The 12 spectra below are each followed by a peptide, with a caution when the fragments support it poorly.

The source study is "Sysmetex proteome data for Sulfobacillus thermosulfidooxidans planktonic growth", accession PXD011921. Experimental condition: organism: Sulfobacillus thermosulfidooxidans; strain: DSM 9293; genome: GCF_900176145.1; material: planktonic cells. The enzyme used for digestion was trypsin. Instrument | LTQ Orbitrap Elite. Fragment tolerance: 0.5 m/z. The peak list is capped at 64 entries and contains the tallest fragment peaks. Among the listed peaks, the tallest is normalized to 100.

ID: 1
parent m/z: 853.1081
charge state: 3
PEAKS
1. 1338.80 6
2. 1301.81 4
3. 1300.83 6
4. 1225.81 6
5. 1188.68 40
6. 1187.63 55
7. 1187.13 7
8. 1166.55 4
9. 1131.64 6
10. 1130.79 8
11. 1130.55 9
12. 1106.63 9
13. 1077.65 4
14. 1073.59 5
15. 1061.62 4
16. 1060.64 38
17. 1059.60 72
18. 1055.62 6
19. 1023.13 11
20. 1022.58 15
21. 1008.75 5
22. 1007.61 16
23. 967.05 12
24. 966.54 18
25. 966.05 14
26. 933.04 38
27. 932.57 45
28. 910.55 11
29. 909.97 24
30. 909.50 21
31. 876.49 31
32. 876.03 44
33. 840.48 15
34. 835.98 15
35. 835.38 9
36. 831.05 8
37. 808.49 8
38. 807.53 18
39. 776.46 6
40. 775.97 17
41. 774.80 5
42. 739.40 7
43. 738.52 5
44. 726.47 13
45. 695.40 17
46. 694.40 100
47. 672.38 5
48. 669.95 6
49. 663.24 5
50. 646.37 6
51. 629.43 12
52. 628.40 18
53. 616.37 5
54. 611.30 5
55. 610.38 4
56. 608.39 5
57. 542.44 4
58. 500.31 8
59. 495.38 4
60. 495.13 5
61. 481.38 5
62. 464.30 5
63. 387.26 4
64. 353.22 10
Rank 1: MNGVVDPALQAEILVEALPYMQR
Estimated confidence: fairly confident
Could also be: none
Calculated monoisotopic mass: 2556.3080 Da | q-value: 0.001 | Neutral mass: 2556.302 Da
Marked peaks:
  610.38 y10(2+)
  616.37 b6
  669.95 b13(2+)
  694.40 y5
  726.47 b14(2+)
  775.97 b15(2+)
  807.53 y6
  808.49 y6 isotope
  831.05 y14(2+)
  840.48 b16(2+)
  876.03 b17(2+)
  932.57 b18(2+)
  1007.61 y8
  1008.75 y8 isotope
  1106.63 y9
  1225.81 b12
  1338.80 b13

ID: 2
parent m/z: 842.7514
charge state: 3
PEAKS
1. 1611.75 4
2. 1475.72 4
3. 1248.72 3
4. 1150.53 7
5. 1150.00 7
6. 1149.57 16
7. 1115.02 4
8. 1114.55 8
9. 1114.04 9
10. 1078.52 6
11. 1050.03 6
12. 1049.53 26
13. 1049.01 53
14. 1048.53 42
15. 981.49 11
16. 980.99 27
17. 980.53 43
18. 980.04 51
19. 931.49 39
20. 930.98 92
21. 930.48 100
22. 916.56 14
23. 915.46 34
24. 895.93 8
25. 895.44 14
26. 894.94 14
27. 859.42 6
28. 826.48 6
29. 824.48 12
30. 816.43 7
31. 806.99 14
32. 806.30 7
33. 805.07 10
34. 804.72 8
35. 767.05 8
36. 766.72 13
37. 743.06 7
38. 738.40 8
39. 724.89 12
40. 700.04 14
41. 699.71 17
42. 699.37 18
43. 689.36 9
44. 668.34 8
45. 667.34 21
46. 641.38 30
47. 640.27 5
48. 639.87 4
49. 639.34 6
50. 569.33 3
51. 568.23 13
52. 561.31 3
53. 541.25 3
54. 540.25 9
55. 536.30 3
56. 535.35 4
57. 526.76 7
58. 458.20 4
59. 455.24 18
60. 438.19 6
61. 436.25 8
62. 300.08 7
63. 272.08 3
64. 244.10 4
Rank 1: DLAMHVAASRPEVAYPEQVSAER
Estimated confidence: confident
Could also be: none
Calculated monoisotopic mass: 2525.2333 Da | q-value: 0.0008 | Neutral mass: 2525.232 Da
Marked peaks:
  272.08 a3
  300.08 b3
  458.20 y8(2+)
  526.76 b10(2+)
  540.25 a5 or y9(2+)
  561.31 y5
  568.23 b5
  569.33 b5 isotope
  639.34 a6
  639.87 b12(2+)
  667.34 b6
  668.34 b6 isotope
  699.37 y19(3+)
  724.89 b14(2+)
  738.40 b7
  743.06 y20(3+)
  766.72 y21(3+)
  804.72 y22(3+)
  859.42 y15(2+)
  894.94 y16(2+)
  915.46 y8
  916.56 y8 isotope
  930.48 y17(2+)
  980.04 y18(2+)
  1049.01 y19(2+)
  1078.52 y9
  1114.04 y20(2+)
  1149.57 y10 or b11
  1248.72 y11
  1611.75 b15

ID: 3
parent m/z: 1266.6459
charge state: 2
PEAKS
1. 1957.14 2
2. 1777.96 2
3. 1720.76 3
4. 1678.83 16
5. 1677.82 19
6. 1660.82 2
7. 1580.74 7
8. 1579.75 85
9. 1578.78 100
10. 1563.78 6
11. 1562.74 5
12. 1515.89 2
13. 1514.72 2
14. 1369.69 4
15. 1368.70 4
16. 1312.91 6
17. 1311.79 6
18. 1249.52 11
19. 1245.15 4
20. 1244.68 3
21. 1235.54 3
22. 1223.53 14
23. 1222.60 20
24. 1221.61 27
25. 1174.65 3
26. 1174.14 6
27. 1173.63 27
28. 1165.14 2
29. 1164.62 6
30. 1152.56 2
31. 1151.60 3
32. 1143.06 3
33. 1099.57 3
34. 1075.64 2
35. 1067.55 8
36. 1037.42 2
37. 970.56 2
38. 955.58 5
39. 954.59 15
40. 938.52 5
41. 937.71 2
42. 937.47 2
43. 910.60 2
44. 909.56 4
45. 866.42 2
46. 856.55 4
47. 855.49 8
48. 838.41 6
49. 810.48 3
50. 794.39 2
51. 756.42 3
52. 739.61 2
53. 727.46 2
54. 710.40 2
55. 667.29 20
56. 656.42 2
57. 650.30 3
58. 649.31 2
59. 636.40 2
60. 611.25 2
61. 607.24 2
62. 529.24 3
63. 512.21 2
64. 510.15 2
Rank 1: VNLVMAQVVPLM(ox)PSDQAFASGVDK
Estimated confidence: fairly confident
Could also be: none
Calculated monoisotopic mass: 2531.2764 Da | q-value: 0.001 | Neutral mass: 2531.277 Da
Marked peaks:
  529.24 a5
  756.42 b7
  794.39 y8
  838.41 b8-NH3
  855.49 b8
  856.55 b8 isotope
  937.47 b9-NH3
  954.59 b9
  955.58 b9 isotope
  1037.42 y10
  1164.62 b11
  1221.61 y12
  1222.60 y12 isotope
  1311.79 b12
  1368.70 y13
  1578.78 y15
  1579.75 y15 isotope
  1660.82 y16-NH3
  1677.82 y16
  1678.83 y16 isotope
  1720.76 b16-H2O

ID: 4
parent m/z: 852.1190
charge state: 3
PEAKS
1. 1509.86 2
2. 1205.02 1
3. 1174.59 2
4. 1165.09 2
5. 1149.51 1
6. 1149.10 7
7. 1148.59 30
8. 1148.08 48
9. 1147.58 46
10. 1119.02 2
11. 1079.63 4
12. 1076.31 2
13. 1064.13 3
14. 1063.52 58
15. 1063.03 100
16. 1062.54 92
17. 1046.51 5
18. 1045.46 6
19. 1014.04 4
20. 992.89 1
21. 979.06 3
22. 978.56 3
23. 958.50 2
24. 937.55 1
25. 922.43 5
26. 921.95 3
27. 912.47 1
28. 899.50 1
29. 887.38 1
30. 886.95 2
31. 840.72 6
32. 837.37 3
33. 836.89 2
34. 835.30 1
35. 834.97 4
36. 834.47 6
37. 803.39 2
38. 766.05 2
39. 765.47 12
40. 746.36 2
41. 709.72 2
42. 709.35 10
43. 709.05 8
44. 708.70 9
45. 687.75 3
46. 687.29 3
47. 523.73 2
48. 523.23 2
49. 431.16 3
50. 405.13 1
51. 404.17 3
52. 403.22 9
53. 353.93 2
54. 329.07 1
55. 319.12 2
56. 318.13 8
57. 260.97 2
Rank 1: FLGLPAIAVSLVGRDPEHYDSAAR
Estimated confidence: fairly confident
Could also be: none
Calculated monoisotopic mass: 2553.3340 Da | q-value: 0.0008 | Neutral mass: 2553.335 Da
Marked peaks:
  318.13 b3
  403.22 a4
  431.16 b4
  687.29 y12(2+)
  708.70 y20(3+)
  765.47 b8-H2O or y22(3+)
  837.37 y15(2+)
  922.43 y17(2+)
  978.56 y18(2+)
  1014.04 y19(2+)
  1045.46 y9
  1063.03 y20(2+)
  1076.31 b20(2+)
  1119.02 y21(2+)
  1148.08 y22(2+)
  1509.86 b15

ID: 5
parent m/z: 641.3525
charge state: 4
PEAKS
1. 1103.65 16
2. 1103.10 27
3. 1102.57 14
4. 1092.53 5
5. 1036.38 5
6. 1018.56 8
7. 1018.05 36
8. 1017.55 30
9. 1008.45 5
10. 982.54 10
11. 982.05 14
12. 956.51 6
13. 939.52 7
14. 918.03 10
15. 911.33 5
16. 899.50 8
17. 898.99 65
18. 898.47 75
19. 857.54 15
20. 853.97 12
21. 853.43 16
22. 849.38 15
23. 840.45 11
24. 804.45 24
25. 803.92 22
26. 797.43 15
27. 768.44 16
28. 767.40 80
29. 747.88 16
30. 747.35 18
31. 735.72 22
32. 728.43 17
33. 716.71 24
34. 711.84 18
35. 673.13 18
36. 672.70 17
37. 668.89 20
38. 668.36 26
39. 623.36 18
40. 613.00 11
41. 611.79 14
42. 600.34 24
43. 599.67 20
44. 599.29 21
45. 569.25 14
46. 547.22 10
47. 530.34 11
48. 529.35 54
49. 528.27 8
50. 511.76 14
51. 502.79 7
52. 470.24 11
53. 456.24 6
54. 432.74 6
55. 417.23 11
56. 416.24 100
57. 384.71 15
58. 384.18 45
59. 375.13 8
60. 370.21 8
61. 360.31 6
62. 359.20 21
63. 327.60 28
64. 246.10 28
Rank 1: SRSEPPLPSAAELSAIVEQALGLAR
Estimated confidence: confident
Could also be: none
Calculated monoisotopic mass: 2561.3813 Da | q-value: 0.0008 | Neutral mass: 2561.381 Da
Marked peaks:
  246.10 y2
  327.60 b6(2+)
  359.20 y3
  360.31 y3 isotope
  384.18 b7(2+)
  416.24 y4
  417.23 y4 isotope
  432.74 b8(2+)
  511.76 b10(2+)
  529.35 y5
  530.34 y5 isotope
  547.22 b11(2+)
  600.34 y6
  611.79 b12(2+)
  668.36 b13(2+)
  711.84 b14(2+)
  728.43 y7
  735.72 y14(2+)
  747.35 b15(2+)
  767.40 b7
  768.44 b7 isotope
  803.92 b16(2+)
  840.45 y8-NH3
  853.43 b17(2+)
  857.54 y8
  898.47 y18(2+)
  918.03 b18(2+)
  939.52 y9-NH3
  956.51 y9
  982.05 b19(2+)
  1008.45 b20-H2O(2+)
  1017.55 b20(2+)
  1102.57 b22(2+)

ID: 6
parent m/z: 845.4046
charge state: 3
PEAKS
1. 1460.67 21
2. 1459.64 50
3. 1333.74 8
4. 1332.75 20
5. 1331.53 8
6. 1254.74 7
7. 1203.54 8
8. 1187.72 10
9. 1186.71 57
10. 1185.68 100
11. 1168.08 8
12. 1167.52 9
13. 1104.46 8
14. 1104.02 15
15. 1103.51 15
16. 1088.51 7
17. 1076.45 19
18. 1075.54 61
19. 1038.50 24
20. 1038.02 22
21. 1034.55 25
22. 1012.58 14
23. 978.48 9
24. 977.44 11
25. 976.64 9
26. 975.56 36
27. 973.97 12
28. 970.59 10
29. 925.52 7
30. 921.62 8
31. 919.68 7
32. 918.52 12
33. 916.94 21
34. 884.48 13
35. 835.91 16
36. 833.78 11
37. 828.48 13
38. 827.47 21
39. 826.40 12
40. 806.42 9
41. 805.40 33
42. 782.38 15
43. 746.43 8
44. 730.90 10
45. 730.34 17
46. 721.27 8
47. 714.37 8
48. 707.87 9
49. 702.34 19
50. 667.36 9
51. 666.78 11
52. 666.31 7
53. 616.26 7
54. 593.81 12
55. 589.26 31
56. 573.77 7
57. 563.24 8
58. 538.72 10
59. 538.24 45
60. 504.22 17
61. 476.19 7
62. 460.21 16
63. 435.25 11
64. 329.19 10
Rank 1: LSYFAEDGHTPLGAPEFLEMPGR
Estimated confidence: confident
Could also be: none
Calculated monoisotopic mass: 2533.1948 Da | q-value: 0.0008 | Neutral mass: 2533.192 Da
Marked peaks:
  329.19 y3
  460.21 y4
  538.24 y9(2+)
  573.77 y10(2+)
  589.26 y5
  666.78 b12(2+)
  702.34 y6
  730.34 b14(2+)
  826.40 b7 or y15(2+)
  916.94 b17(2+)
  977.44 y18(2+)
  978.48 y8
  1012.58 y19(2+)
  1038.02 b19(2+)
  1075.54 y9
  1076.45 y9 isotope
  1103.51 b20(2+) or b10-H2O
  1167.52 y21(2+)
  1203.54 y11
  1331.53 b12
  1459.64 b14
  1460.67 b14 isotope

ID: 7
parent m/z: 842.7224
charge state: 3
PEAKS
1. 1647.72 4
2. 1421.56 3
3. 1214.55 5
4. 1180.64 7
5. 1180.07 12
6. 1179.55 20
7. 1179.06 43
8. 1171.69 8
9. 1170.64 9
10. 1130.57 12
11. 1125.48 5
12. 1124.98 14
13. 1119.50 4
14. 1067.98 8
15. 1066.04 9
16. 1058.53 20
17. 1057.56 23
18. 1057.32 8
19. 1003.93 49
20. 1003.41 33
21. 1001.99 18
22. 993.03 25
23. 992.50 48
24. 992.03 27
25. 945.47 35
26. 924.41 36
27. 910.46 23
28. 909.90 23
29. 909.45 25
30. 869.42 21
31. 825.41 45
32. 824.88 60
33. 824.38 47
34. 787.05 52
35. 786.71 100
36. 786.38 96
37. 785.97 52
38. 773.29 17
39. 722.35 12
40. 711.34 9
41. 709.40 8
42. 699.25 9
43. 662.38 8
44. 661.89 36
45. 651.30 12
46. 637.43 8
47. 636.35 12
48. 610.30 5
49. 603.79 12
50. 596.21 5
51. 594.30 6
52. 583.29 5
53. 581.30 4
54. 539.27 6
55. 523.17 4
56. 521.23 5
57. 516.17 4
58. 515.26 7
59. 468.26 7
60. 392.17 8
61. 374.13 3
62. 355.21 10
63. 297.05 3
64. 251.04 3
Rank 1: MFIEPDKPGDPFEVSDADTM(ox)LR
Estimated confidence: fairly confident
Could also be: none
Calculated monoisotopic mass: 2525.1454 Da | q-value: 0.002 | Neutral mass: 2525.145 Da
Marked peaks:
  251.04 a2
  374.13 b3-H2O
  392.17 b3
  521.23 b4
  651.30 y5
  699.25 y12(2+)
  722.35 y6
  824.38 y15-H2O(2+)
  924.41 y8
  1003.93 y18(2+)
  1067.98 y19(2+)
  1124.98 y20(2+)
  1130.57 b10
  1647.72 y15-H2O

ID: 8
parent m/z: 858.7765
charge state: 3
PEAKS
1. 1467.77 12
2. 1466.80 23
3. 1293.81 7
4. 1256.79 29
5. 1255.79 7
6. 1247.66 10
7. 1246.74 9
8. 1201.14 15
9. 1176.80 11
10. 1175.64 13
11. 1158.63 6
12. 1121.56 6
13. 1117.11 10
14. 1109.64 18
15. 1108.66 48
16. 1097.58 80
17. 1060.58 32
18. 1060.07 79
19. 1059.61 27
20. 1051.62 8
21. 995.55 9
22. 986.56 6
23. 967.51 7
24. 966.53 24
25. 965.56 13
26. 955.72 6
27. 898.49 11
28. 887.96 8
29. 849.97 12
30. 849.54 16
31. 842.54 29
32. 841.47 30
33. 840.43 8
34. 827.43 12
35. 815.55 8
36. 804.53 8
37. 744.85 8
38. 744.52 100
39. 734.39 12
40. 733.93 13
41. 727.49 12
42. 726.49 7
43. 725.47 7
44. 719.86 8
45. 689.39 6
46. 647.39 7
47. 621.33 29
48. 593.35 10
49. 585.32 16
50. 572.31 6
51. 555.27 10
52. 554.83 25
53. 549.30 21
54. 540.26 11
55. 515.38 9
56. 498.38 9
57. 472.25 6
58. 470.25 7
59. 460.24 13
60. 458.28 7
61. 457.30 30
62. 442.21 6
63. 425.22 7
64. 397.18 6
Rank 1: SAALLDETGQTHEIPIAELQPGQR
Estimated confidence: fairly confident
Could also be: none
Calculated monoisotopic mass: 2573.3085 Da | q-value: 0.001 | Neutral mass: 2573.308 Da
Marked peaks:
  457.30 y4
  458.28 y4 isotope
  554.83 y10(2+)
  585.32 y5
  733.93 b14(2+)
  744.52 y13(2+)
  827.43 y7
  840.43 b9-H2O
  849.97 y15-H2O(2+)
  887.96 y16(2+)
  898.49 y8
  986.56 b10
  995.55 b19(2+)
  1059.61 b20(2+) or a11
  1108.66 y10
  1109.64 y10 isotope
  1466.80 b14
  1467.77 b14 isotope

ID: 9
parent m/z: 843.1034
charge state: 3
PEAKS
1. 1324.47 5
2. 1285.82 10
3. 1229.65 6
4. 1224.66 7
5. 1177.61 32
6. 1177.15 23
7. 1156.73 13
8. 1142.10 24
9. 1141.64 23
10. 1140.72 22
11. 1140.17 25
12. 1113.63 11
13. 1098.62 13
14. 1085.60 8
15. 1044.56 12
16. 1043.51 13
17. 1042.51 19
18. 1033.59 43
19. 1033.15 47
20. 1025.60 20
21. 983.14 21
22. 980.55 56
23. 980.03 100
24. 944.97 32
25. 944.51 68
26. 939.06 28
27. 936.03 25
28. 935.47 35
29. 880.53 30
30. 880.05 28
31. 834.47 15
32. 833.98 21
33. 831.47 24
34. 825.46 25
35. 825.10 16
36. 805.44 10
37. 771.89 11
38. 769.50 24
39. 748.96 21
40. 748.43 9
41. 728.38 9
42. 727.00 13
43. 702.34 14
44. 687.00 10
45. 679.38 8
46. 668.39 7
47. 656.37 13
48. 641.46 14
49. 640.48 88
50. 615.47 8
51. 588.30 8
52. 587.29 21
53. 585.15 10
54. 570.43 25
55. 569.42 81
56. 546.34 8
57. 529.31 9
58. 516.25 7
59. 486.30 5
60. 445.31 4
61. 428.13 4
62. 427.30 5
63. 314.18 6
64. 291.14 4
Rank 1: MVTITSPEALLEEGADTEAPILAR
Estimated confidence: fairly confident
Could also be: none
Calculated monoisotopic mass: 2526.2887 Da | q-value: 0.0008 | Neutral mass: 2526.288 Da
Marked peaks:
  314.18 b3-H2O
  427.30 b4-H2O
  445.31 b4
  546.34 b5
  569.42 y5
  570.43 y5 isotope
  615.47 b6-H2O
  640.48 y6
  641.46 y6 isotope
  769.50 y7
  771.89 b15(2+)
  831.47 a8
  880.05 b17(2+)
  935.47 b18-H2O(2+)
  939.06 y18-H2O(2+)
  944.51 b18(2+)
  980.03 b19(2+)
  1025.60 b10-H2O
  1033.15 y20-H2O(2+)
  1042.51 y20(2+)
  1098.62 y21(2+)
  1113.63 y11
  1140.17 y22-H2O(2+)
  1141.64 b22(2+)
  1156.73 b11
  1177.15 b23(2+)
  1224.66 y12-H2O
  1285.82 b12

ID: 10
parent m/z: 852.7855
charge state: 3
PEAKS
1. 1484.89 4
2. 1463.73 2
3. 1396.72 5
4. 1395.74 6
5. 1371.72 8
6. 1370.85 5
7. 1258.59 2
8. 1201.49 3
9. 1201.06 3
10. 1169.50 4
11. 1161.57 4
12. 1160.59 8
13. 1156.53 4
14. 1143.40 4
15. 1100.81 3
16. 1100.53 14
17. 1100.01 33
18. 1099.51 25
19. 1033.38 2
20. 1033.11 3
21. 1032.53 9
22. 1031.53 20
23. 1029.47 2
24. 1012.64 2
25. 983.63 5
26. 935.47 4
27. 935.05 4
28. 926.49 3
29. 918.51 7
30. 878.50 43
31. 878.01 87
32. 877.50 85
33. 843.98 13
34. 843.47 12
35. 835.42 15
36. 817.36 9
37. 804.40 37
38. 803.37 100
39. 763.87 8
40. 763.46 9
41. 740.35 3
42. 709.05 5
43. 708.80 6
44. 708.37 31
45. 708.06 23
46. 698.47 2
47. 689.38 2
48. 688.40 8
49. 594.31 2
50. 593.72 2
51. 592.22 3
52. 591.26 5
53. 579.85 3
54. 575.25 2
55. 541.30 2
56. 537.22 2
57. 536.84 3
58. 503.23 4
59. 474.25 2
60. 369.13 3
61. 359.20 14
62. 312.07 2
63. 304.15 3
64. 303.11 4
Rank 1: YGVDRPDLRNPLELTELTDLAR
Estimated confidence: confident
Could also be: none
Calculated monoisotopic mass: 2555.3344 Da | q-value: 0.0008 | Neutral mass: 2555.335 Da
Marked peaks:
  359.20 y3
  474.25 y4
  536.84 b9(2+)
  575.25 y5
  591.26 b5
  708.37 y18(3+)
  763.46 b13(2+)
  803.37 b7
  804.40 b7 isotope
  817.36 y7
  877.50 y15(2+)
  918.51 y8
  983.63 y17(2+)
  1031.53 y9
  1032.53 y9 isotope
  1033.11 b18-H2O(2+)
  1100.01 b19(2+)
  1160.59 y10
  1161.57 y10 isotope
  1169.50 b10-NH3
  1370.85 y12
  1396.72 b12
  1484.89 y13

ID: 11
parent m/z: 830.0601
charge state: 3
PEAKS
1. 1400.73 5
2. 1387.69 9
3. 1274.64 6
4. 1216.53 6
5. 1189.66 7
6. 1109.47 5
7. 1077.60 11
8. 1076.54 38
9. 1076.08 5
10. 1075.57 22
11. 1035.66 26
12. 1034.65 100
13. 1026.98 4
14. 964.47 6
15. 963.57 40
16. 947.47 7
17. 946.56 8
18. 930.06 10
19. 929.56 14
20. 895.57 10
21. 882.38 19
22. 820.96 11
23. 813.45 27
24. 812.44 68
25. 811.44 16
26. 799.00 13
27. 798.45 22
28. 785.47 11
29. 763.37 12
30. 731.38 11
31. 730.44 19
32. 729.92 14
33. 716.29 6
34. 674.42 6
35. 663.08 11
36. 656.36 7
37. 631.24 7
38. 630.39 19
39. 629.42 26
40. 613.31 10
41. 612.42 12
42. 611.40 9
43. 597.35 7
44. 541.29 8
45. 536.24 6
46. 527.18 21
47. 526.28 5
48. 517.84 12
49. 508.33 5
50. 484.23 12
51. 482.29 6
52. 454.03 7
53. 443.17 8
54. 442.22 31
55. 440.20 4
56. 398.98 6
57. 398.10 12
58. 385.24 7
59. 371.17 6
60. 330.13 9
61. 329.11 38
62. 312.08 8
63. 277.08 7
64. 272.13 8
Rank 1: EADDAEPDAEIIGQAPAMQVVYR
Estimated confidence: tentative
Could also be: none
Neutral mass: 2487.158 Da
Marked peaks:
  482.29 y8(2+)
  484.23 b5-H2O
  517.84 y9(2+)
  536.24 y4
  763.37 b15(2+)
  929.56 y17(2+)
  946.56 y8-NH3
  963.57 y8
  964.47 y8 isotope
  1034.65 y9
  1035.66 y9 isotope
  1076.08 b21(2+)

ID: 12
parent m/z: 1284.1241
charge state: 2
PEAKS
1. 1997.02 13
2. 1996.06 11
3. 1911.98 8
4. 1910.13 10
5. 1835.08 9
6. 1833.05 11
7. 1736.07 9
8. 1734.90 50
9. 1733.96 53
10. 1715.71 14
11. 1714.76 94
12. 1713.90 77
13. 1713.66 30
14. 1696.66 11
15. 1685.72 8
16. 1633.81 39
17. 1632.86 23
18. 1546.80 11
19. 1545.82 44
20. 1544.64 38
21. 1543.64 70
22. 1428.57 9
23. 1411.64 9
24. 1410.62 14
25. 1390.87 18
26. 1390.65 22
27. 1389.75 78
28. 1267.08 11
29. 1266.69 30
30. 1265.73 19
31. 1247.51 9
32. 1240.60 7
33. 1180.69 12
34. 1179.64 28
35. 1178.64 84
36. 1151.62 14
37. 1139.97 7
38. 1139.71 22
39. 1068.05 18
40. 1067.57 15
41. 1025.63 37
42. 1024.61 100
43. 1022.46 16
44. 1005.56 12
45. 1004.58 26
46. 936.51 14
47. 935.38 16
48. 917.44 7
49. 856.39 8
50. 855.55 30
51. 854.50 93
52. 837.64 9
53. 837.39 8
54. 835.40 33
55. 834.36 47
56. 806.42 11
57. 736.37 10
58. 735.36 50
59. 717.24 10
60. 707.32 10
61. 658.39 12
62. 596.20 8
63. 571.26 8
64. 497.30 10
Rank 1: ATFDHYVTSGVSYDGLPVSNVPNK
Estimated confidence: confident
Could also be: none
Calculated monoisotopic mass: 2566.2340 Da | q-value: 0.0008 | Neutral mass: 2566.234 Da
Marked peaks:
  571.26 y5
  658.39 y6
  707.32 a6
  717.24 b6-H2O
  735.36 b6
  736.37 b6 isotope
  806.42 a7
  834.36 b7
  837.39 y8-NH3
  854.50 y8
  855.55 y8 isotope
  917.44 b8-H2O
  935.38 b8
  1004.58 b9-H2O
  1005.56 b9-H2O isotope
  1022.46 b9
  1024.61 y10
  1025.63 y10 isotope
  1139.71 y11
  1178.64 b11
  1179.64 b11 isotope
  1265.73 b12
  1389.75 y13
  1390.65 y13 isotope
  1410.62 b13-H2O
  1411.64 b13-H2O isotope
  1428.57 b13
  1543.64 b14
  1544.64 b14 isotope
  1545.82 y15
  1546.80 y15 isotope
  1632.86 y16
  1713.90 b16
  1714.76 b16 isotope
  1733.96 y17
  1734.90 y17 isotope
  1833.05 y18
  1996.06 y19